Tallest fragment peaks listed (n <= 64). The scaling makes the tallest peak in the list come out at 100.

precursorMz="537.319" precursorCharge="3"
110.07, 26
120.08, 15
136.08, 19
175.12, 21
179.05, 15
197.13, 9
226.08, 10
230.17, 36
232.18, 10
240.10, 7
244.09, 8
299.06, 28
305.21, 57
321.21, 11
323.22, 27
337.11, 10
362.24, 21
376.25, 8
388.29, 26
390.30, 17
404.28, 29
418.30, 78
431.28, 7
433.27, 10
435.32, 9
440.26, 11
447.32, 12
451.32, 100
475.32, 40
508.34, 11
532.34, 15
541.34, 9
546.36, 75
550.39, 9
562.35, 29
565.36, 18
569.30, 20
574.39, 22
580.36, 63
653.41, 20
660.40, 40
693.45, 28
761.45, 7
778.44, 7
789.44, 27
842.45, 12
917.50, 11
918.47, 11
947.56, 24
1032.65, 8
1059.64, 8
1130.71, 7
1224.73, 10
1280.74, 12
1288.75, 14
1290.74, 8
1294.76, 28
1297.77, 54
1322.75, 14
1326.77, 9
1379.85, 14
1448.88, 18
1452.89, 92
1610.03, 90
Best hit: [+304.2071]-LQNEQLEK[+304.2071]
Est. probability: 0.99
Mods: a TMTpro tag on the N-terminus and a TMTpro tag on K8
Elemental formula: C58[13C]14H122N14[15N]4O22
Intensity explained: 35%
Bond coverage: 7 of 7
From protein: Nucleoprotein TPR (Tpr, F6ZDS4)
Position in protein: 766-773
Protein's organism: Mus musculus
Observed mass: 1608.935 Da
Order not shown by the fragments: none
Labelled peaks:
451.32: y(1) +K[+304.2071]
580.36: y(2) +E
693.45: y(3) +L
418.30: b(1) +[+304.2071]-L
546.36: b(2) +Q
660.40: b(3) +N
789.44: b(4) +E
917.50: b(5) +Q
562.35: y(2)-18
390.30: a(1)
761.45: a(4)
305.21: intact tag

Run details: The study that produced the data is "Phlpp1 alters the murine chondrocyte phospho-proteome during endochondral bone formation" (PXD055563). The biological material was derived from Mus musculus. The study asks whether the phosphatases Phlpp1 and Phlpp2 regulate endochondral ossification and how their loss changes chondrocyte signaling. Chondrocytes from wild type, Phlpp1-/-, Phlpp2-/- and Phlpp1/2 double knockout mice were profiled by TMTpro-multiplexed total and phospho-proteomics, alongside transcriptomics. Sample details: material: chondrocytes; extract: total protein (unenriched); fraction: 02. Protein cleavage by trypsin. The mass spectrometer used for acquisition was Orbitrap Fusion Lumos.